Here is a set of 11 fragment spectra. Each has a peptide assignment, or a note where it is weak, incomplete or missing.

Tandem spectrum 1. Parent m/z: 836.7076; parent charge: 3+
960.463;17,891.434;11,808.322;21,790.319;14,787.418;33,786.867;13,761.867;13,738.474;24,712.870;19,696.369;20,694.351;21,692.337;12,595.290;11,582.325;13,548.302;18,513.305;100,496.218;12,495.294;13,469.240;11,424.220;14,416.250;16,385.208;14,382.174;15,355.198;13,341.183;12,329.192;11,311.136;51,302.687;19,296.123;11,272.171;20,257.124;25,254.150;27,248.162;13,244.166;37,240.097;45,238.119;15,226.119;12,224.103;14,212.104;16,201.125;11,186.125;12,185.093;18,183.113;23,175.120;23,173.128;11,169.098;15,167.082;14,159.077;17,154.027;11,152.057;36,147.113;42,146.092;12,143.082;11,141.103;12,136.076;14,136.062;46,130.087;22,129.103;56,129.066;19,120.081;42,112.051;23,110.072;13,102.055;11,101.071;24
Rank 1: QQAANVTSSPAS[+79.9663]VKS[+79.9663]DLDSNSIK via the M+1 peak (prob. 50%); QQAANVTSS[+79.9663]PASVKS[+79.9663]DLDSNSIK via the M+1 peak (prob. 20%)
Peak identities for the leading candidate: 101.071 is a1, 129.103 is y1-H2O, 130.087 is y1-NH3, 147.113 is y1, 240.097 is b2-NH3, 257.124 is b2, 311.136 is b3-NH3, 382.174 is b4-NH3, 496.218 is b5-NH3, 548.302 is y5, 595.290 is b6-NH3, 761.867 is y14-H3PO4++, 891.434 is y8, 960.463 is y9-H3PO4

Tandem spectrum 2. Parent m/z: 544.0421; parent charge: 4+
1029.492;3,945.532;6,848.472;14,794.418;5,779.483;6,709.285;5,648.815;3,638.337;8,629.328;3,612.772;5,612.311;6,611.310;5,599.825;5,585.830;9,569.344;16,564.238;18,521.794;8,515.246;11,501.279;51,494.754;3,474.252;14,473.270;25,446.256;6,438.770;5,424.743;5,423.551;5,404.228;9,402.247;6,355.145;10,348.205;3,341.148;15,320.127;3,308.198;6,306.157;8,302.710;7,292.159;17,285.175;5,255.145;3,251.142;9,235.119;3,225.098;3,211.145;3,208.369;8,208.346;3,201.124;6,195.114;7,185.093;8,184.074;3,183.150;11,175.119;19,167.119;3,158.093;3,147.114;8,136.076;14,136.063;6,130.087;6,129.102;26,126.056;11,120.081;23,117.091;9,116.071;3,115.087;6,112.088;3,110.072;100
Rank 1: GRSDS[+79.9663]PLRHPIPPLPSLPR via the M+1 peak (prob. 65%); GRS[+79.9663]DSPLRHPIPPLPSLPR via the M+1 peak (prob. 15%)
Peak identities for the leading candidate: 110.072 is immonium H, 112.088 is immonium R-NH3, 158.093 is y1-NH3, 175.119 is y1, 255.145 is y2-NH3, 285.175 is y5++, 308.198 is int PIP, 348.205 is int HPI, 438.770 is y8++, 494.754 is b9-H3PO4++, 569.344 is y5, 599.825 is b11-H3PO4++, 648.815 is b11++, 779.483 is y7

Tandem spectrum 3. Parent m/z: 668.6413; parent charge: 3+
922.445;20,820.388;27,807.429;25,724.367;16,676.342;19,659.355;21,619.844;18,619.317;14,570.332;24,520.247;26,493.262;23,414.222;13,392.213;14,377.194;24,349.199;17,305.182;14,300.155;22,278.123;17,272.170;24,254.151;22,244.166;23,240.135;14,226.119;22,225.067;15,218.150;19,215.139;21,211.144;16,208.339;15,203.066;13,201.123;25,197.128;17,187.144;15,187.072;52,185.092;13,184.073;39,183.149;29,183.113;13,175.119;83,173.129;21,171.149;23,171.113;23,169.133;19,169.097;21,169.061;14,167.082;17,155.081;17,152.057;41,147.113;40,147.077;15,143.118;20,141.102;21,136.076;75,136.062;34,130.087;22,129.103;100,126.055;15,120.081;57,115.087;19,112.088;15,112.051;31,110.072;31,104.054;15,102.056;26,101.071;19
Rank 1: SDSGASLATLS[+79.9663]LGSGVGSGSGR via the M+1 peak (prob. 25%); SDSGAS[+79.9663]LATLSLGSGVGSGSGR via the M+1 peak (prob. 10%); SDSGASLAT[+79.9663]LSLGSGVGSGSGR via the M+1 peak (prob. 10%); SDS[+79.9663]GASLATLSLGSGVGSGSGR via the M+1 peak (prob. 10%)
Peak identities for the leading candidate: 112.088 is immonium R-NH3, 175.119 is y1, 203.066 is b2, 520.247 is y6, 619.317 is y7, 676.342 is y8, 820.388 is y10

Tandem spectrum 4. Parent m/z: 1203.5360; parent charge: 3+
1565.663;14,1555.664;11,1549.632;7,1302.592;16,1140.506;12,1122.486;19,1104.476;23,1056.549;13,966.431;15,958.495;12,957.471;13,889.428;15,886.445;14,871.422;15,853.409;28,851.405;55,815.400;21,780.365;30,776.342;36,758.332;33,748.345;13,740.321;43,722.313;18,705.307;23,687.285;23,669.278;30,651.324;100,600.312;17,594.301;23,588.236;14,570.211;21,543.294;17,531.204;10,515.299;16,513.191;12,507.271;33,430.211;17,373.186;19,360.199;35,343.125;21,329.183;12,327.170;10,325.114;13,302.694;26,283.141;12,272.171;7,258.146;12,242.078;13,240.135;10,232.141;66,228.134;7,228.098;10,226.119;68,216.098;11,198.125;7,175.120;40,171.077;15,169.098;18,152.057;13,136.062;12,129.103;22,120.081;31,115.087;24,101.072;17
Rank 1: DGSTSTGVAIPQFGLGSQAAVNGGSGAS[+79.9663]SDAEGSFQGR via the M+1 peak (prob. 40%); DGSTSTGVAIPQFGLGSQAAVNGGSGASS[+79.9663]DAEGSFQGR via the M+1 peak (prob. 25%); DGSTSTGVAIPQFGLGSQAAVNGGS[+79.9663]GASSDAEGSFQGR via the M+1 peak (prob. 20%)
Peak identities for the leading candidate: 101.072 is immonium Q, 120.081 is immonium F, 175.120 is y1, 198.125 is int PQ-CO, 216.098 is int SQ, 226.119 is int PQ, 228.134 is int GVA, 232.141 is y2, 240.135 is int TGV-H2O, 242.078 is b3-H2O, 258.146 is int TGV, 329.183 is int TGVA, 343.125 is b4-H2O, 360.199 is y3, 373.186 is int PQF, 430.211 is int PQFG, 507.271 is y4, 531.204 is b6-H2O, 543.294 is int PQFGL, 594.301 is y5, 600.312 is int PQFGLG, 651.324 is y6, 705.307 is b8, 748.345 is a9, 758.332 is b9-H2O, 776.342 is b9, 780.365 is y7, 851.405 is y8, 871.422 is b10-H2O, 889.428 is b10, 966.431 is y9, 1122.486 is y11-H3PO4, 1565.663 is y17-H3PO4

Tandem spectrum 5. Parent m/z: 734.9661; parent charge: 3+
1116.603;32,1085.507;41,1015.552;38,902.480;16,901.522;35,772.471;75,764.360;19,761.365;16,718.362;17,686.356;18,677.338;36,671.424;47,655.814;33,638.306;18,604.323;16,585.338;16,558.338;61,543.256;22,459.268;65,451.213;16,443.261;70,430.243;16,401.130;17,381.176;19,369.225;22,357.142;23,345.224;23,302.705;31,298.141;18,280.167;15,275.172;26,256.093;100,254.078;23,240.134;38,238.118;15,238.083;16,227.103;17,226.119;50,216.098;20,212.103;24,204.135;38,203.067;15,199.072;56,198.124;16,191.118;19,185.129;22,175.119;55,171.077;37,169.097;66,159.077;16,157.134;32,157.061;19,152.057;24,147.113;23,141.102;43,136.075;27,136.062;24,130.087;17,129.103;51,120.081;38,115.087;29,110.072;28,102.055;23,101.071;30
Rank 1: DSS[+79.9663]EIS[+79.9663]LPQPSHSGPMSTGK via the M+1 peak (prob. 85%); DS[+79.9663]SEIS[+79.9663]LPQPSHSGPMSTGK via the M+1 peak (prob. 5%)
Backbone bonds with an ion: 7 of 19
Peak identities for the leading candidate: 101.071 is immonium Q, 102.055 is immonium E, 110.072 is immonium H, 129.103 is y1-H2O, 130.087 is y1-NH3, 147.113 is y1, 203.067 is b2, 204.135 is y2, 401.130 is b4-H3PO4, 451.213 is y9++, 543.256 is y11++, 655.814 is y13++, 764.360 is y8, 1085.507 is y11

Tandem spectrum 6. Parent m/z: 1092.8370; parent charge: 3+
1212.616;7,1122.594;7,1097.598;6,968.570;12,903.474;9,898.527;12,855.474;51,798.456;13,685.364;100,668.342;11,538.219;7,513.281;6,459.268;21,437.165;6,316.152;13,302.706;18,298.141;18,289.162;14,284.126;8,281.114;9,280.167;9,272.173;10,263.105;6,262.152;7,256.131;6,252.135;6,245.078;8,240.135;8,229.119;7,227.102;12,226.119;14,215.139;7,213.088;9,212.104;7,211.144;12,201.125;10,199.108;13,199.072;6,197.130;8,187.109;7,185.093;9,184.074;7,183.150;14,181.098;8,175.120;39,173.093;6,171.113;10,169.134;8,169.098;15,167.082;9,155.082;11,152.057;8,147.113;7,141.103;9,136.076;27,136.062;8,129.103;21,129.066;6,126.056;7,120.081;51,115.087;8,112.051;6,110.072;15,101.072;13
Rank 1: LSDLQNDTES[+79.9663]PLYSVSSFDELGLPEAVNR via the M+1 peak (prob. 35%); LSDLQNDTESPLYSVS[+79.9663]SFDELGLPEAVNR via the M+1 peak (prob. 15%); LSDLQNDTESPLYSVSS[+79.9663]FDELGLPEAVNR via the M+1 peak (prob. 15%); LSDLQNDTESPLYS[+79.9663]VSSFDELGLPEAVNR via the M+1 peak (prob. 10%)
Peak identities for the leading candidate: 101.072 is immonium Q, 120.081 is immonium F, 136.076 is immonium Y, 169.098 is int SV-H2O, 171.113 is int LG, 175.120 is y1, 183.150 is int PL-CO, 187.109 is int SV, 199.108 is int PE-CO, 201.125 is b2, 211.144 is int PL, 227.102 is int PE, 229.119 is int DL, 245.078 is int DE, 263.105 is int FD, 289.162 is y2, 298.141 is b3-H2O, 316.152 is b3, 459.268 is y4, 668.342 is y6-NH3, 685.364 is y6, 798.456 is y7, 855.474 is y8, 968.570 is y9, 1097.598 is y10, 1212.616 is y11

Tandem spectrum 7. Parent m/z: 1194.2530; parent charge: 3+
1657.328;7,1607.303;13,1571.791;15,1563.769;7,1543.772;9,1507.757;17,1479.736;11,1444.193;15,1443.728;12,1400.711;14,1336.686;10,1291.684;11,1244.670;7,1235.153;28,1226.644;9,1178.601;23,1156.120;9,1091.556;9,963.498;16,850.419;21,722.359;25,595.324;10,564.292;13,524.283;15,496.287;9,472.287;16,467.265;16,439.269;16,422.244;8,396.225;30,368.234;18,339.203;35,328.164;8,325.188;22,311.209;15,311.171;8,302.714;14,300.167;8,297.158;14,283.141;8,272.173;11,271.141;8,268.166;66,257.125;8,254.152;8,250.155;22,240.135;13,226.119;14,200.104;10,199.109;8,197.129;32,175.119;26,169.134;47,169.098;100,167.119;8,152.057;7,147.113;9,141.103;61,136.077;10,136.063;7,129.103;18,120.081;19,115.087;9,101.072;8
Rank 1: APVAGAGASGASDGTPRLSGGAAQS[+79.9663]LLSQLQGTGAFNR via the M+2 peak (prob. 65%); APVAGAGASGASDGTPRLS[+79.9663]GGAAQSLLSQLQGTGAFNR via the M+2 peak (prob. 20%); APVAGAGASGASDGT[+79.9663]PRLSGGAAQSLLSQLQGTGAFNR via the M+2 peak (prob. 5%)
Peak identities for the leading candidate: 101.072 is immonium Q, 120.081 is immonium F, 141.103 is a2, 169.098 is b2, 169.134 is int PV-CO, 175.119 is y1, 197.129 is int PV, 199.109 is int TP, 200.104 is int AQ, 250.155 is b3-H2O, 257.125 is int AGAG, 268.166 is b3, 271.141 is int AAQ, 311.209 is a4, 325.188 is int PVAG, 328.164 is int GAAQ, 339.203 is b4, 396.225 is b5, 439.269 is a6, 467.265 is b6, 496.287 is a7, 524.283 is b7, 564.292 is y5, 595.324 is b8, 722.359 is y7, 850.419 is y8, 963.498 is y9, 1091.556 is y10, 1156.120 is y23-H3PO4++, 1178.601 is y11, 1235.153 is y25-H3PO4++, 1291.684 is y12, 1443.728 is y30-H3PO4++, 1507.757 is y32-H3PO4++, 1563.769 is b35-NH3++, 1571.791 is y34-H3PO4++, 1607.303 is y35-H3PO4++

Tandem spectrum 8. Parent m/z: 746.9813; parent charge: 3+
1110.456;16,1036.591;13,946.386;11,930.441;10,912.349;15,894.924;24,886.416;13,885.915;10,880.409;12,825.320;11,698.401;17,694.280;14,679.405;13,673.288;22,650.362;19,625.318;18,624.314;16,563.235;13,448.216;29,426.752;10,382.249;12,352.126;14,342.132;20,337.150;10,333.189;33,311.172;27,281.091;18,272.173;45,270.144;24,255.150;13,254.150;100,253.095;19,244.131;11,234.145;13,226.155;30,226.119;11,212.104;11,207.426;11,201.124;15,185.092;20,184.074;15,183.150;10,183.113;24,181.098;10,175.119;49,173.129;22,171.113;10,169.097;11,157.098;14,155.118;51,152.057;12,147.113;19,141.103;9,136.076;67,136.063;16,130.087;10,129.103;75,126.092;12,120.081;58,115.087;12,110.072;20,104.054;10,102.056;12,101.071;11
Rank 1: S[+79.9663]LAGVLRPSS[+79.9663]PTSMMDDSAR via the M+1 peak (prob. 75%); S[+79.9663]LAGVLRPS[+79.9663]SPTSMMDDSAR via the M+1 peak (prob. 20%)
Peak identities for the leading candidate: 104.054 is immonium M, 175.119 is y1, 183.113 is b2-H3PO4, 253.095 is a2, 254.150 is b3-H3PO4, 281.091 is b2, 311.172 is b4-H3PO4, 333.189 is y3, 352.126 is b3, 448.216 is y4, 563.235 is y5, 694.280 is y6, 825.320 is y7, 894.924 is y17-H3PO4++, 912.349 is y8, 930.441 is y18-H3PO4++, 1110.456 is y10

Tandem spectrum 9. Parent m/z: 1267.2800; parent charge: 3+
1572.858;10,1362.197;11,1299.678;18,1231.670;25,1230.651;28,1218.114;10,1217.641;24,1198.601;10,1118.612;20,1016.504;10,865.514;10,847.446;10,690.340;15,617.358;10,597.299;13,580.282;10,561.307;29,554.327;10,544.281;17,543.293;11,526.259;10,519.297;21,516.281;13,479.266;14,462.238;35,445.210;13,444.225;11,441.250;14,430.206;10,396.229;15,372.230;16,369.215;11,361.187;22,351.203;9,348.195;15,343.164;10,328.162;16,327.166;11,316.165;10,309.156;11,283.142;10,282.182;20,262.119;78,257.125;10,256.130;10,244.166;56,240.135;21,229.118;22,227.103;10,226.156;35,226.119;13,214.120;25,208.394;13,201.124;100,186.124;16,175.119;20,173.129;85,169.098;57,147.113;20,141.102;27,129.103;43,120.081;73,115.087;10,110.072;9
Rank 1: SIFNVESTTPAGTPASNNIFGAPKS[+79.9663]PGSGLSNVFGAPK via the M+1 peak (prob. 50%); SIFNVESTTPAGT[+79.9663]PASNN[+0.9840]IFGAPKSPGSGLSNVFGAPK (prob. 15%); SIFNVESTTPAGT[+79.9663]PASN[+0.9840]NIFGAPKSPGSGLSNVFGAPK (prob. 10%)
Peak identities for the leading candidate: 120.081 is immonium F, 129.103 is y1-H2O, 141.102 is int PA-CO, 147.113 is y1, 169.098 is int PA, 173.129 is a2, 186.124 is int NV-CO, 201.124 is b2, 214.120 is int NV, 226.119 is int PAG, 226.156 is y2-H2O, 229.118 is int VE, 244.166 is y2, 256.130 is int GTP, 262.119 is int FN, 327.166 is int TPAG, 343.164 is int NVE, 348.195 is b3, 361.187 is int FNV, 372.230 is y4, 444.225 is b4-H2O, 445.210 is b4-NH3, 462.238 is b4, 519.297 is y5, 543.293 is b5-H2O, 544.281 is b5-NH3, 561.307 is b5, 597.299 is int PASNNI, 690.340 is b6, 1230.651 is y13, 1299.678 is y14-H3PO4, 1362.197 is y28++

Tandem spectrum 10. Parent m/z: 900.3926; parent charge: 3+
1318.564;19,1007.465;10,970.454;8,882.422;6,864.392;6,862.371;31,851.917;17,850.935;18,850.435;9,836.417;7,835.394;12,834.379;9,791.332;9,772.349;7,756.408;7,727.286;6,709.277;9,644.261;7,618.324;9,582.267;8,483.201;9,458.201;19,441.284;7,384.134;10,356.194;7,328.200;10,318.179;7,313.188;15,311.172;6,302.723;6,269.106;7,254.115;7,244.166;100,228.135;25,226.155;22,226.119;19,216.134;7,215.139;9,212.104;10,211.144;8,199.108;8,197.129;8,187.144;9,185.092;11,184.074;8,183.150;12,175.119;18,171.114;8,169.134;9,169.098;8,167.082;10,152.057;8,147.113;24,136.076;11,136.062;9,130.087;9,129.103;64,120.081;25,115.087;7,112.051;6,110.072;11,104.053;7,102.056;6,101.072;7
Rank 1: RGEDGEFAPSSANPSKPTS[+79.9663]EAGSDPK via the M+1 peak (prob. 40%); RGEDGEFAPSSANPSKPTSEAGS[+79.9663]DPK via the M+1 peak (prob. 40%); RGEDGEFAPSSANPSKPT[+79.9663]SEAGSDPK via the M+1 peak (prob. 5%)
Peak identities for the leading candidate: 102.056 is immonium E, 120.081 is immonium F, 129.103 is y1-H2O, 130.087 is y1-NH3, 147.113 is y1, 226.155 is y2-H2O, 244.166 is y2, 313.188 is int PSK, 458.201 is b4, 644.261 is b6, 772.349 is y8-H3PO4, 791.332 is b7, 834.379 is a8, 862.371 is b8, 970.454 is y10-H3PO4, 1318.564 is b13

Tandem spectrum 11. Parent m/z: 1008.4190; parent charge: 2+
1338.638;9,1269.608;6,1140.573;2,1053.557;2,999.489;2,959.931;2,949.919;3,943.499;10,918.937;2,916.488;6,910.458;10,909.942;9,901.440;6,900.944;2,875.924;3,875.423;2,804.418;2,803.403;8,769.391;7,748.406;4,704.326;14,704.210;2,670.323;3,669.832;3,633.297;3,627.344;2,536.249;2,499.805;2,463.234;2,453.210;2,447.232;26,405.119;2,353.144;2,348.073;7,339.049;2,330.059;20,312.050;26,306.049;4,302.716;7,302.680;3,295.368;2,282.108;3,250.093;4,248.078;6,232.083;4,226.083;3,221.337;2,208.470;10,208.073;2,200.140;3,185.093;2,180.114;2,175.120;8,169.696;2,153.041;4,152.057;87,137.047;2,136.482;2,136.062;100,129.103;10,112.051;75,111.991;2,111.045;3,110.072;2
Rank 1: S[+79.9663]PDAKS[+79.9663]ESHLVAADGQSR via the M+1 peak (prob. 98%)
Backbone bonds with an ion: 9 of 17
Peak identities: 110.072 is immonium H, 175.120 is y1, 282.108 is b3-H3PO4, 353.144 is b4-H3PO4, 447.232 is y4, 633.297 is y6, 669.832 is y13-H3PO4++, 704.326 is y7, 769.391 is y15-H3PO4++, 803.403 is y8, 875.423 is y17-H3PO4++, 875.924 is y17-H3PO4++ isotope, 916.488 is y9, 1053.557 is y10, 1140.573 is y11, 1269.608 is y12, 1338.638 is y13-H3PO4

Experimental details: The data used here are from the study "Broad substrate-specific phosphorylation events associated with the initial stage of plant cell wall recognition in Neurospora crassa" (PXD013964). The biological material was derived from Neurospora crassa. Protease: trypsin. Acquisition instrument: Q Exactive.